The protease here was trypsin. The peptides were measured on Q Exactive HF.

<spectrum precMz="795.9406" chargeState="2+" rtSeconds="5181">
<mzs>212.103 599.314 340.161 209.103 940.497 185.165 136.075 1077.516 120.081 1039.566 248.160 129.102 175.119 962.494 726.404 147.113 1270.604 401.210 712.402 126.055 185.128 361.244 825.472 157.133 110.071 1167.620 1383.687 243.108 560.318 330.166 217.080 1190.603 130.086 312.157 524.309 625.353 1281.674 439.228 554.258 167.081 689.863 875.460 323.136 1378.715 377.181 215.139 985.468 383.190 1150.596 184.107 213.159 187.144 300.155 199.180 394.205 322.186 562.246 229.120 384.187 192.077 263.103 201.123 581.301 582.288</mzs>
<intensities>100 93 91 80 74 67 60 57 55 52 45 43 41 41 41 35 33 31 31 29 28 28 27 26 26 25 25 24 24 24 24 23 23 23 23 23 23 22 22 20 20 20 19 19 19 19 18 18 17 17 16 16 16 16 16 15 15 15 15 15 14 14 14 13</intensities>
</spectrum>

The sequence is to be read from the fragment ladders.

Precursor m/z 795.9406, charge 2+, neutral mass 1589.867 Da.

y-ion series, C-terminus onward, starting at 19.018 (water plus a proton):
y1 147.113: +128.095 = K
y2 248.160: +101.047 = T
y3 361.244: +113.084 = L/I
y4 524.309: +163.065 = Y
y5 625.353: +101.044 = T
y6 726.404: +101.051 = T
y7 825.472: +99.068 = V
y8 940.497: +115.025 = D
y9 1039.566: +99.069 = V
y10 1167.620: +128.054 = Q
y11 1281.674: +114.054 = N
y12 1378.715: +97.041 = P
Going from the last y ion to the whole peptide (MH+): 212.16 = possibly L/I + V

Partial sequence: <gap 212.16>PNQVDVTTYLTK. I and L are not distinguished.

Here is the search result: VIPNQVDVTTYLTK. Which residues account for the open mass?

212.16: VI, 212.152 by calculation
Whole peptide: calculated 1589.866 Da, measured 1589.867.

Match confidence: 99%
Assignments:
* 147.11 = y1
* 248.16 = y2
* 361.24 = y3
* 524.31 = y4
* 625.35 = y5
* 726.40 = y6
* 825.47 = y7
* 940.50 = y8
* 1039.57 = y9
* 1167.62 = y10
* 1281.67 = y11
* 1378.72 = y12
* 689.86 = y12^2+
* 213.16 = b2
* 129.10 = y1-18
* 130.09 = y1-17
* 1150.60 = y10-17
* 185.17 = a2
* 340.16 = PNQ internal
* 439.23 = PNQV internal
* 554.26 = PNQVD internal
* 136.08 = immonium Y